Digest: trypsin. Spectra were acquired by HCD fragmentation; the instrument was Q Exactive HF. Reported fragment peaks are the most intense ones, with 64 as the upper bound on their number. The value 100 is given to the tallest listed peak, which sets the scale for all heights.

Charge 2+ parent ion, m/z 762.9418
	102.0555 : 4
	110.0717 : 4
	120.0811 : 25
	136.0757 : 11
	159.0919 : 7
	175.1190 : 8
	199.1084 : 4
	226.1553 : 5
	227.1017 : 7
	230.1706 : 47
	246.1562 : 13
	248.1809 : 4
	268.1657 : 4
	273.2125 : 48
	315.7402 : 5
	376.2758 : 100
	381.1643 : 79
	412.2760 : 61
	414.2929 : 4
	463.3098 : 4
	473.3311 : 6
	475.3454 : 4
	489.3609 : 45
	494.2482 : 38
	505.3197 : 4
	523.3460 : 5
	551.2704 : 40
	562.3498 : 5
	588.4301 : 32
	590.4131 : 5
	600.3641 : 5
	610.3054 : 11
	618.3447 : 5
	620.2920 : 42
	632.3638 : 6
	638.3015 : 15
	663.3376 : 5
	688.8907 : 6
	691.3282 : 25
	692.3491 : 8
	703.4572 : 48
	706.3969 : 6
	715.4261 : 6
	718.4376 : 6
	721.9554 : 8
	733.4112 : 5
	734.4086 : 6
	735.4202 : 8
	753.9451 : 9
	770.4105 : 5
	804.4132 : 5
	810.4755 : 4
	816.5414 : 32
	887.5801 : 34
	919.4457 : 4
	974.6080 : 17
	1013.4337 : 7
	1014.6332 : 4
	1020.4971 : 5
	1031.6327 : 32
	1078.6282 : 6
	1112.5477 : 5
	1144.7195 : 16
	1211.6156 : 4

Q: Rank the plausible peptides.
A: [+229.1629]-C[+47.9847]LGSALDVIK[+229.1629] (confidence 0.90)

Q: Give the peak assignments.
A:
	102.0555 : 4 ?
	110.0717 : 4 ?
	120.0811 : 25 ?
	136.0757 : 11 ?
	159.0919 : 7 ?
	175.1190 : 8 ?
	199.1084 : 4 ?
	226.1553 : 5 ?
	227.1017 : 7 ?
	230.1706 : 47 whole tag
	246.1562 : 13 ?
	248.1809 : 4 ?
	268.1657 : 4 ?
	273.2125 : 48 ?
	315.7402 : 5 ?
	376.2758 : 100 y(1)
	381.1643 : 79 b(1)
	412.2760 : 61 ?
	414.2929 : 4 ?
	463.3098 : 4 ?
	473.3311 : 6 ?
	475.3454 : 4 ?
	489.3609 : 45 y(2)
	494.2482 : 38 b(2)
	505.3197 : 4 ?
	523.3460 : 5 ?
	551.2704 : 40 b(3)
	562.3498 : 5 ?
	588.4301 : 32 y(3)
	590.4131 : 5 ?
	600.3641 : 5 ?
	610.3054 : 11 a(4)
	618.3447 : 5 ?
	620.2920 : 42 b(4)-18
	632.3638 : 6 ?
	638.3015 : 15 b(4)
	663.3376 : 5 ?
	688.8907 : 6 ?
	691.3282 : 25 b(5)-18
	692.3491 : 8 ?
	703.4572 : 48 y(4)
	706.3969 : 6 ?
	715.4261 : 6 ?
	718.4376 : 6 ?
	721.9554 : 8 ?
	733.4112 : 5 ?
	734.4086 : 6 ?
	735.4202 : 8 ?
	753.9451 : 9 ?
	770.4105 : 5 ?
	804.4132 : 5 b(6)-18
	810.4755 : 4 ?
	816.5414 : 32 y(5)
	887.5801 : 34 y(6)
	919.4457 : 4 b(7)-18
	974.6080 : 17 y(7)
	1013.4337 : 7 ?
	1014.6332 : 4 ?
	1020.4971 : 5 ?
	1031.6327 : 32 y(8)
	1078.6282 : 6 ?
	1112.5477 : 5 ?
	1144.7195 : 16 y(9)
	1211.6156 : 4 ?

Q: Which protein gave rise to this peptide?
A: Synergin gamma (Synrg, Q9JKC9), residues 1149 to 1158.

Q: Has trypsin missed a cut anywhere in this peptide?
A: None were missed.

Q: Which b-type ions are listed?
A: b1, b2, b3 and b4.

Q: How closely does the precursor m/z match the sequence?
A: The calculated value is m/z 762.9390, and the resulting error is +3.7 ppm.